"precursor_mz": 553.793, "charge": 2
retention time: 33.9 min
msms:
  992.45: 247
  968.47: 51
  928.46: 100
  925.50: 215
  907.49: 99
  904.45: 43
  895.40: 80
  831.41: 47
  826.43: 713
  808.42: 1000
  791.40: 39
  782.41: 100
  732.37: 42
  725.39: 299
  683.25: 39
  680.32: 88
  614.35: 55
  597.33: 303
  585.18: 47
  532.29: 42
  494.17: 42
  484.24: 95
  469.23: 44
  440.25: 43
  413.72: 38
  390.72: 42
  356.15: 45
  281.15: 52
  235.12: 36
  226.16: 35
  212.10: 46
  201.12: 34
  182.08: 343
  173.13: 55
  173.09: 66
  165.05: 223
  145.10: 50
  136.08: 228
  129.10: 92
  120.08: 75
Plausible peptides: {"KPEEIQTVY": "almost certain, 99%"}
Modifications: none
Elemental formula: C50H79N11O17
Calculated mass: 1105.5655 Da
Matched intensity: 67%
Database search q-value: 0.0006
Protein: Unconventional myosin-Id (MYO1D, O94832)
Species: Homo sapiens
Measured neutral mass: 1105.571 Da
Fragment ions: 182.08 -> y1, 281.15 -> y2, 226.16 -> b2, 484.24 -> b4, 597.33 -> b5, 725.39 -> b6, 826.43 -> b7, 413.72 -> b7^2, 925.50 -> b8, 808.42 -> b7-H2O, 907.49 -> b8-H2O, 173.13 -> internal-TV-CO, 201.12 -> internal-TV, 356.15 -> internal-PEE, 469.23 -> internal-PEEI, 136.08 -> immonium Y

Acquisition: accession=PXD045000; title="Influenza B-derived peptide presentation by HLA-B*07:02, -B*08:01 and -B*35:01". The sample under study is from Homo sapiens. Keep in mind that nobody digested this sample with a protease before measuring it. MS used: Q Exactive.